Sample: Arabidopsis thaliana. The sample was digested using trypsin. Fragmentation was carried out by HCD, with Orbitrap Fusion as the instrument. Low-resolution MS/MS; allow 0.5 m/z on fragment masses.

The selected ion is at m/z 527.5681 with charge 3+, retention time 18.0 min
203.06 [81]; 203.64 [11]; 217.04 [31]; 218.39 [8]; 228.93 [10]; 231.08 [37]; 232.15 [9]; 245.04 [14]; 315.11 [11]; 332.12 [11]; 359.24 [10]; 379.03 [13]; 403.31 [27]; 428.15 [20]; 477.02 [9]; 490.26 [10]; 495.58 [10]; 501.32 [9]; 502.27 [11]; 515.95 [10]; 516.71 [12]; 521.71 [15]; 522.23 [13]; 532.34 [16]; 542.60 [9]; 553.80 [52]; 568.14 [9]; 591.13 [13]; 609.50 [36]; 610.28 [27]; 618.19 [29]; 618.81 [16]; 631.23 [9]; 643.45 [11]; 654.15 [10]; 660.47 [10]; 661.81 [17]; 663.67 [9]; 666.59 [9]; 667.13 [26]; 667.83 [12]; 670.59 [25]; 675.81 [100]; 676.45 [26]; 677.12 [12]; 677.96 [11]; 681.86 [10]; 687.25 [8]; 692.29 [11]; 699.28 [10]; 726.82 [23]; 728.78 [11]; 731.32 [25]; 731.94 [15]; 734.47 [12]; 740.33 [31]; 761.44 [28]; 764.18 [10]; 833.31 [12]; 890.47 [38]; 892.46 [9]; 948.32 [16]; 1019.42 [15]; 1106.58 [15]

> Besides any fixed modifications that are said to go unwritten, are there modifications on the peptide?
No.

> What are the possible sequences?
TEDESEETKEANAK
Estimated confidence: 99%

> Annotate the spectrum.
203.06 a2; 231.08 b2; 332.12 y3; 403.31 y4; 521.71 prec-H2O+++; 532.34 y5; 553.80 y10++; 609.50 y11-H2O++; 660.47 y6; 675.81 y12++; 740.33 y13++; 761.44 y7; 890.47 y8; 1106.58 y10